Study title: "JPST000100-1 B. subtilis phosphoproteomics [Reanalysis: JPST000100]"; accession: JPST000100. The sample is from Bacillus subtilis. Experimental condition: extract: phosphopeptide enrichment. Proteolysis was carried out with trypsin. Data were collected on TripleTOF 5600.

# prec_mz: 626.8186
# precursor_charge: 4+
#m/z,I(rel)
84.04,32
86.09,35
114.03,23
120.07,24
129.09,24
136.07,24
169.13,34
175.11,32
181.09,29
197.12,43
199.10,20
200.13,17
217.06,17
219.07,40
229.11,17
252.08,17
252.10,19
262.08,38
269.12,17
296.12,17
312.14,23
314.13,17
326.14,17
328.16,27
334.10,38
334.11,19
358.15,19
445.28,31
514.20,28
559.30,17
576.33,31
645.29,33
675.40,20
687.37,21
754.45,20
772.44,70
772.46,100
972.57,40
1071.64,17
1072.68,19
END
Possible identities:
1. M[+15.9949]ADPTIVEEVM[+15.9949]NAVSIPVMAKAR (90%)
Formula: C106H182N28O35S3 | Calculated monoisotopic mass: 2503.2485 Da | Share of listed intensity explained: 27% | From protein: Pyridoxal 5'-phosphate synthase subunit PdxS (pdxS, P37527) | Location: 61-83 | Taxon: Bacillus subtilis | Order not shown by the fragments: M1-D3, P4-I6, V7-A13, S15-I16, A20-R23
Ions assigned:
* 334.11 = b3
* 445.28 = y4
* 514.20 = b5-H2O
* 559.30 = y5-NH3
* 576.33 = y5
* 645.29 = b6
* 675.40 = y6
* 772.44 = y7
* 972.57 = y9
* 1071.64 = y10